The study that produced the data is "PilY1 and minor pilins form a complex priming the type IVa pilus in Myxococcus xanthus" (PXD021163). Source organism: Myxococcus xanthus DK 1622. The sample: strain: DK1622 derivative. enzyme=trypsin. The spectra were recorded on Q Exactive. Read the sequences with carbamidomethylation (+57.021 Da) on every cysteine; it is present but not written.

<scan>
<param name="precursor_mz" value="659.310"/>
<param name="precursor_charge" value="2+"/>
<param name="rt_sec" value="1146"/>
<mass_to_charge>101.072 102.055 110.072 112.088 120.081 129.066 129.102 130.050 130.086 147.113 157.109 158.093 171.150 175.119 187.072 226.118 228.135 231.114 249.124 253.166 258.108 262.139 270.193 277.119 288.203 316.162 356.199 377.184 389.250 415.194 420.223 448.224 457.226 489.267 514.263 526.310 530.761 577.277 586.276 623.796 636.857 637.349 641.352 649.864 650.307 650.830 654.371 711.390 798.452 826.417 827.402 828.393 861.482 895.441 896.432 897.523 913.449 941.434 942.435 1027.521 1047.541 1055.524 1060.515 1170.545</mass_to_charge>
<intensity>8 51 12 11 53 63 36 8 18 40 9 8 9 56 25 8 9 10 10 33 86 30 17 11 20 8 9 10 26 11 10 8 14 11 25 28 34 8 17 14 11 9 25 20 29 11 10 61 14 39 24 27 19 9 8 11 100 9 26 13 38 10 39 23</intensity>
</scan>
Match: AGEFSDGQHTLR
Chance of being right: 90%
Other contenders: -
Mods: none
Explained intensity: 60%
Backbone bonds with an ion: 11 of 11
Protein's organism: Myxococcus xanthus
Residues whose order the peaks leave open: none
What each peak is:
| m/z | ion |
|---|---|
| 913.449 | y8 |
| 258.108 | b3 |
| 129.066 | b2 |
| 711.390 | y6 |
| 175.119 | y1 |
| 120.081 | imm. F |
| 102.055 | imm. E |
| 826.417 | y7 |
| 1060.515 | y9 |
| 530.761 | y9^2 |
| 650.307 | parent-H2O^2 |
| 526.310 | y4 |
| 389.250 | y3 |
| 187.072 | internal GE |
| 288.203 | y2 |
| 270.193 | y2-H2O |
| 586.276 | y10-H2O^2 |
| 623.796 | y11^2 |
| 457.226 | y8^2 |
| 110.072 | imm. H |
| 112.088 | imm. R-NH3 |
| 277.119 | internal EF |
| 654.371 | y5 |
| 249.124 | internal EF-CO |
| 356.199 | y6^2 |
| 895.441 | y8-H2O |
| 157.109 | y1-H2O |
| 158.093 | y1-NH3 |
| 101.072 | a2 |
| 448.224 | y8-H2O^2 |
Likely also present: REEVPTDNLDK [z=2] - y1 147.113, y2 262.139, b3 415.194, y4 489.267, b4 514.263, b8 941.434